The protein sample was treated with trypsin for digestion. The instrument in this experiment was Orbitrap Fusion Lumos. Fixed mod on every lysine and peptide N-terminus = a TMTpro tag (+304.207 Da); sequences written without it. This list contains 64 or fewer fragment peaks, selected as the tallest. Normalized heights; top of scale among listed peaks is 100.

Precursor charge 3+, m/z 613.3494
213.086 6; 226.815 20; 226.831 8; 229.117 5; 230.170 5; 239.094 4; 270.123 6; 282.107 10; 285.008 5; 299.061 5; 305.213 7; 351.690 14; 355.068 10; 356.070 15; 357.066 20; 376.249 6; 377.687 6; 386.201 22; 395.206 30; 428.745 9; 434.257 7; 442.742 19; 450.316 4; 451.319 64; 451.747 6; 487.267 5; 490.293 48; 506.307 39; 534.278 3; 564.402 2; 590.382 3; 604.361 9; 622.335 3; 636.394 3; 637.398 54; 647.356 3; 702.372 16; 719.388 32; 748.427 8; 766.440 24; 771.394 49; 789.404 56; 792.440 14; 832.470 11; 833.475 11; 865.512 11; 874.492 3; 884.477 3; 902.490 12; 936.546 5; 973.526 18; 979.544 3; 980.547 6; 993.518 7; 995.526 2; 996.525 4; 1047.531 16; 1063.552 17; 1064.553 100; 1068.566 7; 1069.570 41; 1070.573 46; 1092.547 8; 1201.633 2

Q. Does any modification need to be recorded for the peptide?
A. Modifications to report: none.

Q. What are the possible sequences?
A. ANPDSLAVEWK (0.99)

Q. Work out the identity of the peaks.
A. {"451.319": "y1", "637.398": "y2", "766.440": "y3", "865.512": "y4", "936.546": "y5", "376.249": "b1", "490.293": "b2", "702.372": "b4", "789.404": "b5", "902.490": "b6", "973.526": "b7", "1201.633": "b9", "748.427": "y3-H2O", "771.394": "b5-H2O", "884.477": "b6-H2O", "874.492": "a6", "305.213": "intact tag"}
Further peaks fit a co-eluting peptide: EGLDIFAR, 2+, precursor 612.85. Ions: y4 506.307, b3 604.361, b4 719.388, b5 832.470, b6 979.544